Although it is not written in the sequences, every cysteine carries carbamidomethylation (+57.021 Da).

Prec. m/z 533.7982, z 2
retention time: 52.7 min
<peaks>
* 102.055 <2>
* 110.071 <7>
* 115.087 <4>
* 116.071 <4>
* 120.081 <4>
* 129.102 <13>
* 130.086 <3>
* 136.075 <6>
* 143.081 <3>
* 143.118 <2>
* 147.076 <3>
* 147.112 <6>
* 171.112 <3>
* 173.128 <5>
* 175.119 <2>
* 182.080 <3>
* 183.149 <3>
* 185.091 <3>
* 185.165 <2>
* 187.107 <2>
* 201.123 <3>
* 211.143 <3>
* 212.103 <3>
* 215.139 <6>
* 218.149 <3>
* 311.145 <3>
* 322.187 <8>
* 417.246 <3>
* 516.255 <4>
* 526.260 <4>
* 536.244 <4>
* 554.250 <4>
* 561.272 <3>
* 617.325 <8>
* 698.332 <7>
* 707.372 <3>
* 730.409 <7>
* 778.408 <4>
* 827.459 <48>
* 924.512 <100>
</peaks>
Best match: AAPPLAEAGAAK
Probability correct: 99%
Runners-up: n/a
Matched intensity: 69%
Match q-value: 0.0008
Protein match: Dihydrolipoyllysine-residue succinyltransferase component of 2-oxoglutarate dehydrogenase complex, mitochondrial (Dlst, Q9D2G2)
Taxon: Mus musculus
Order taken from the database: A6-E7, A8-G9
Annotation: 102.055 -> immonium E | 115.087 -> a2 | 129.102 -> y1-H2O | 130.086 -> y1-NH3 | 143.081 -> b2 | 147.112 -> y1 | 183.149 -> int(PL-CO) | 201.123 -> y2-NH3 | 211.143 -> int(PL) | 218.149 -> y2 | 417.246 -> y5 | 617.325 -> y7 | 730.409 -> y8 | 778.408 -> b9 | 827.459 -> y9 | 924.512 -> y10

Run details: Organism(s): Mus musculus. No digest: the peptides were measured without adding a protease. Spectrometer: Q Exactive.